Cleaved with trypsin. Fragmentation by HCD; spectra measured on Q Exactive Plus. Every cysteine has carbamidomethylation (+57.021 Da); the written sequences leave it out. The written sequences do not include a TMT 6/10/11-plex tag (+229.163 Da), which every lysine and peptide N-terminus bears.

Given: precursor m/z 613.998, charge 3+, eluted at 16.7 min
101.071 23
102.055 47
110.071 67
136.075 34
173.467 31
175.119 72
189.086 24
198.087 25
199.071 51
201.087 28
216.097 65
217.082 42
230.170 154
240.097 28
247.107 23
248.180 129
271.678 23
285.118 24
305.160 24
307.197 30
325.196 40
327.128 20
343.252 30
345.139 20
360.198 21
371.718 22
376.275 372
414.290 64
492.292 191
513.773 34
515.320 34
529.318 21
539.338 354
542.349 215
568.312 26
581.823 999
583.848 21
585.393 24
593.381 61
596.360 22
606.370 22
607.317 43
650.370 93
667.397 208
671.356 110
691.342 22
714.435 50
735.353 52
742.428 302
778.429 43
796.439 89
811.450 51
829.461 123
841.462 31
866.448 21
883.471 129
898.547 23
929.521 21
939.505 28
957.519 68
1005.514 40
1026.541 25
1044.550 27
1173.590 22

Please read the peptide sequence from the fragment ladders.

The uncharged mass of the precursor at m/z 613.998 (3+) is 1838.972 Da.

Beginning at water plus a proton (19.018), read the y ions from the C-terminus:
y1 376.275: +357.257 = K(+229.16)
y2 539.338: +163.063 = Y
y3 667.397: +128.059 = Q
y4 796.439: +129.042 = E
y5 883.471: +87.032 = S
From the last y ion to the intact peptide (MH+): 956.51 = an unread stretch

b series, reading in from the N-terminus, initial value a proton (1.007):
b1 343.252: +342.245 = L/I with the terminal +229.16
b2 414.290: +71.038 = A
b3 542.349: +128.059 = Q
b5 742.428: +200.079 = a gap (could be A + E, in either order)
b6 829.461: +87.033 = S
b7 957.519: +128.058 = Q
b8 1044.550: +87.031 = S
b9 1173.590: +129.040 = E
From: last b ion; to: whole peptide (MH+ - H2O); difference: 648.38 = an unread stretch

Reading, N- to C-terminus: LAQ<200.079>SQSEQYK (unresolved stretches are given as masses). L = Leu or Ile.

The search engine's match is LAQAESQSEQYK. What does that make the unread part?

AE weighs 200.080, for the gap of 200.079.
Its calculated mass is 1838.978 Da, and the precursor gives 1838.972.

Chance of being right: 99%
What each peak is: 376.275 (y1), 539.338 (y2), 742.428 (b5), 542.349 (b3), 667.397 (y3), 230.170 (tag ion), 883.471 (y5), 829.461 (b6), 650.370 (y3-NH3), 796.439 (y4), 957.519 (b7), 216.097 (internal-SQ), 414.290 (b2), 811.450 (b6-H2O), 199.071 (internal-ES-H2O), 714.435 (a5), 102.055 (E immonium), 778.429 (y4-H2O), 217.082 (internal-ES), 136.075 (Y immonium), 343.252 (b1), 201.087 (internal-AE), 939.505 (b7-H2O), 1044.550 (b8), 198.087 (internal-SQ-H2O), 1026.541 (b8-H2O), 189.086 (internal-ES-CO), 101.071 (Q immonium), 596.360 (b4-NH3), 1173.590 (b9), 929.521 (a7), 866.448 (y5-NH3), 345.139 (internal-ESQ), 327.128 (internal-ESQ-H2O)